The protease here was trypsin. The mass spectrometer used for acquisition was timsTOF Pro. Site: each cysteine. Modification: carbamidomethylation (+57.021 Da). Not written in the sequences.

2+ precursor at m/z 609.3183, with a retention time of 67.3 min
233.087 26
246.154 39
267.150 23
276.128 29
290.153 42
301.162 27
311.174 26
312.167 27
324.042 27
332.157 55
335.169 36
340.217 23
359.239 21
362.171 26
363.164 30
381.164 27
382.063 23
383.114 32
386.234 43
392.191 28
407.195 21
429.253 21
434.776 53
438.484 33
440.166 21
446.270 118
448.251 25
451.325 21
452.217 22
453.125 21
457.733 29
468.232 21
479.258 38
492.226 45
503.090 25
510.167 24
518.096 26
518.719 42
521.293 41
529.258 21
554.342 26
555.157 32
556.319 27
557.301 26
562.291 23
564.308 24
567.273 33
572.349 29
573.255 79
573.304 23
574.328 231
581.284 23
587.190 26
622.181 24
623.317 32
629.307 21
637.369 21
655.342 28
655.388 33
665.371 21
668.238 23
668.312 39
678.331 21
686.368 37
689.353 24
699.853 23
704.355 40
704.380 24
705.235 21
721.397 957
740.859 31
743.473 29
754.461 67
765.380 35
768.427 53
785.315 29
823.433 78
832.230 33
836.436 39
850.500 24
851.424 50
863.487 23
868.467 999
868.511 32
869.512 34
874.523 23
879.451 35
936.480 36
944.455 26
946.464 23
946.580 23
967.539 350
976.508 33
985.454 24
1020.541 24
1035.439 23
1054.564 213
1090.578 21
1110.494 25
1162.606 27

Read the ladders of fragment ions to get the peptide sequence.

With m/z 609.3183 and charge 2+, the precursor has a neutral mass of 1216.622 Da.

From the C-terminus, the y series, with water plus one proton (19.018) as its origin:
y2 246.154: +227.136 = a gap consistent with A + R, or L/I + N, or Q + V
y3 359.239: +113.085 = L/I
y4 446.270: +87.031 = S
y5 574.328: +128.058 = Q
y6 721.397: +147.069 = F
y7 868.467: +147.070 = F
y8 967.539: +99.072 = V
y9 1054.564: +87.025 = S
Beyond the last y ion, up to the whole peptide (MH+): 163.07 = Y

These singly charged ions give only part of the sequence: YSVFFQSL(227.136 Da). L = Leu or Ile.

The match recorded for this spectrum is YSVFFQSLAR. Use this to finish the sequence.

AR accounts for the 227.136 gap (calc. 227.138).
The whole peptide comes to 1216.624 Da, against 1216.622 measured.

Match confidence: 0.99
Explained peaks: 246.154 y2; 332.157 b3-H2O; 359.239 y3; 363.164 int. FQS; 446.270 y4; 556.319 y5-H2O; 557.301 y5-NH3; 574.328 y5; 721.397 y6; 868.467 y7; 967.539 y8; 1054.564 y9